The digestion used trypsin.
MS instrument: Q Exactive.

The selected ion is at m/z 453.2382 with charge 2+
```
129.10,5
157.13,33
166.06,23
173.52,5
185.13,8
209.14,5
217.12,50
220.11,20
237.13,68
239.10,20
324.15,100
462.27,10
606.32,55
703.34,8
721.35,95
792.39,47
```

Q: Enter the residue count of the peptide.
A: 9 residues.

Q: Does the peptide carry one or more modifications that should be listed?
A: No modification to report.

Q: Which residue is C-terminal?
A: Arginine (R)

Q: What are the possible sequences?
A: LADGSSVTR (0.99)

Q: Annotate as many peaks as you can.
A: 157.13 -> a2, 185.13 -> b2, 462.27 -> y4, 606.32 -> y6, 703.34 -> y7-H2O, 721.35 -> y7, 792.39 -> y8

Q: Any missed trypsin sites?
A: There are none.

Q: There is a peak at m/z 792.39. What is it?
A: m/z: 792.39 | Ion: y8 | Description: the last 8 residues (ADGSSVTR), charge 1+